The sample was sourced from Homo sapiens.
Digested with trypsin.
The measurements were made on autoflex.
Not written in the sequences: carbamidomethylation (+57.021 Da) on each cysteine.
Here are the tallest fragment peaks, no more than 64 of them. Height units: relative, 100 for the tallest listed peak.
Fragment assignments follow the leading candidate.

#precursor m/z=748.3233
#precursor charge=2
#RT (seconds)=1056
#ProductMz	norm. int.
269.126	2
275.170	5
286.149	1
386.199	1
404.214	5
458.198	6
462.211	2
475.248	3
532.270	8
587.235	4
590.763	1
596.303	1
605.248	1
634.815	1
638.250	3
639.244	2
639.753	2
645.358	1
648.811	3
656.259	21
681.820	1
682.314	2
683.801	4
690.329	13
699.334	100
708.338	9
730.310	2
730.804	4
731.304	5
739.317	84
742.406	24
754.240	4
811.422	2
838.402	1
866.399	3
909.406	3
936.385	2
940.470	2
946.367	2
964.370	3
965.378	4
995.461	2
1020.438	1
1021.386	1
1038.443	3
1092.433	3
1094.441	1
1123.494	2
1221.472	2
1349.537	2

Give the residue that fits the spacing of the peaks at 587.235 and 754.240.
Peak-to-peak difference 167.005; matches serine (S) with phosphorylation, residue mass 166.998.

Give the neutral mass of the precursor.
1494.632 Da, from (m/z − 1.00728) × 2.

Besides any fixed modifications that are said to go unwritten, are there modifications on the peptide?
Yes, modified as follows: phosphorylation on S6.

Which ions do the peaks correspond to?
- y3, 275.170
- y4, 404.214
- y5, 475.248
- y6, 532.270
- y7, 645.358
- y8, 742.406
- y9, 909.406
- y10, 1038.443
- y13 2+, 683.801
- b2, 286.149
- b4, 458.198
- b5, 587.235
- b6, 754.240
- b8, 964.370
- b9, 1021.386
- b10, 1092.433
- b11, 1221.472
- b12 2+, 639.753
- b13, 1349.537
- y4-H2O, 386.199
- y9-H3PO4, 811.422
- y10-H3PO4, 940.470
- y10-H2O, 1020.438
- y13-H3PO4 2+, 634.815
- b2-NH3, 269.126
- b6-H3PO4, 656.259
- b8-H3PO4, 866.399
- b8-H2O, 946.367
- b9-H3PO4 2+, 462.211
- b11-H3PO4, 1123.494
- b12-H3PO4 2+, 590.763
- precursor-H3PO4 2+, 699.334
- precursor-H2O 2+, 739.317
- b8 13C, 965.378

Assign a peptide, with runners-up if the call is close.
1. ERGDES[Phospho]PLGAEGAK (confidence 99%)

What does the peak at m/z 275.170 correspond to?
m/z 275.170 = y3; the last 3 residues (GAK), charge 1+.

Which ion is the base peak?
The ion at m/z 699.334 is precursor-H3PO4 2+, corresponding to the whole peptide after loss of phosphoric acid.

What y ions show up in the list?
y3, y4, y5, y6, y7, y8, y9, y10 and y13.

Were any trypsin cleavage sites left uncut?
Number missed: 1, directly after R2.